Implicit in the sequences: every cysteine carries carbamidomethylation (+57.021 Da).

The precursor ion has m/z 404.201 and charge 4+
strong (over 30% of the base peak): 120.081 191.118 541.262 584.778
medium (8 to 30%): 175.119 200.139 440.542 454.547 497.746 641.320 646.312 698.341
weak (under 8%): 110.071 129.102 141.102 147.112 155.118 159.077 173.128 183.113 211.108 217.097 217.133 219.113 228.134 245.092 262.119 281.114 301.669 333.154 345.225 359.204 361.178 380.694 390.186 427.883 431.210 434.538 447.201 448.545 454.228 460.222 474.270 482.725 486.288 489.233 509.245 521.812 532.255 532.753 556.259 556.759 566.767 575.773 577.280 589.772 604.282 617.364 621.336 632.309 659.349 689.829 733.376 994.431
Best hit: AFNLSSSFRYHER 0.99
PTMs: none; Formula: C72H104N22O21; Theoretical neutral mass: 1612.7746 Da; Bonds covered: 9 of 12
Marked peaks:
ion	m/z
y9++	584.778
imm. F	120.081
y8++	541.262
a2+	191.118
y10++	641.320
NL-CO internal	200.139
y7++	497.746
y1+	175.119
y11++	698.341
b2+	219.113
y9-H2O++	575.773
FN internal	262.119
y11-NH3++	689.829
y6++	454.228
NL internal	228.134
b3+	333.154
y8-NH3++	532.753
y4+	604.282
y8-H2O++	532.255
y10-H2O++	632.309
y9+++	390.186
y7-NH3++	489.233
imm. H	110.071
y8+++	361.178
y10+++	427.883
y5++	380.694

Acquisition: Recorded for this sample: run type: standard. Fragmentation type: HCD. Sample: chemically synthesised peptides.